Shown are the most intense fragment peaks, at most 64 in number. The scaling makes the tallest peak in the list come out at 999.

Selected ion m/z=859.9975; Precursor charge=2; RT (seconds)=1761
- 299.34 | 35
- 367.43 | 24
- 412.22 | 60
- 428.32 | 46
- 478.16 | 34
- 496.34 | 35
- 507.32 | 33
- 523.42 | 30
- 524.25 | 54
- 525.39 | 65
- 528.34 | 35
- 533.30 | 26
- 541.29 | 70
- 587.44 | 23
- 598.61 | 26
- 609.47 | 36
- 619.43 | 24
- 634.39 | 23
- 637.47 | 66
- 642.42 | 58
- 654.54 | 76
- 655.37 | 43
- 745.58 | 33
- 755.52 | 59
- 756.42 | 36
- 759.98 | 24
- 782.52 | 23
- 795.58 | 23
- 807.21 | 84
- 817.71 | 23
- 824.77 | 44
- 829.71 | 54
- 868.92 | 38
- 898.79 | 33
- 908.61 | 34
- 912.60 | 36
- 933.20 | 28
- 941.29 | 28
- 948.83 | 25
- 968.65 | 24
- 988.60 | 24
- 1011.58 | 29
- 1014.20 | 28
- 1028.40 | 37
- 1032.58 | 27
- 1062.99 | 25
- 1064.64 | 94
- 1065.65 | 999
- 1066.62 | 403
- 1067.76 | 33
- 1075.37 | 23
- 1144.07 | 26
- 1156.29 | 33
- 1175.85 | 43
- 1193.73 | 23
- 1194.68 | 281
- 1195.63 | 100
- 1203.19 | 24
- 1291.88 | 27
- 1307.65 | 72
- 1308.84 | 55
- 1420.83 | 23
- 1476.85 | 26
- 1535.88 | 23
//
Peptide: LNALLEPGGVLTINER[Label:13C(6)15N(4)], 0.99
Calculated mass: 1717.9602 Da
Matched intensity: 60%
Cleavages seen: 9 of 15
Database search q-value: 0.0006
From protein: Midasin (Mdn1, A2ANY6)
Position in protein: 2250-2265
Neutral mass: 1717.980 Da
Residues whose order the peaks leave open: L1-A3, G8-V10, N14-R16
Identified fragments:
y3: 428.32
y4: 541.29
y5: 642.42
y6: 755.52
y9: 968.65
y10: 1065.65
y10²⁺: 533.30
y11: 1194.68
y13: 1420.83
b3: 299.34
b4: 412.22
b5: 525.39
b13: 1291.88
y4-H2O: 523.42
b5-H2O: 507.32
b6-NH3: 637.47
y6 M+1: 756.42
y10 M+1: 1066.62
y11 M+1: 1195.63

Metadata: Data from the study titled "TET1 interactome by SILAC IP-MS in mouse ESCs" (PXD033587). Sample origin: Mus musculus. Experimental condition: material: embryonic stem cells; silac mix: empty vector IP (light) vs Tet1 FLAG IP (heavy). Peptides were produced with trypsin as the protease. Instrument = LTQ Orbitrap Velos; fragmentation = CID. Expect fragment mass errors of up to 0.5 m/z.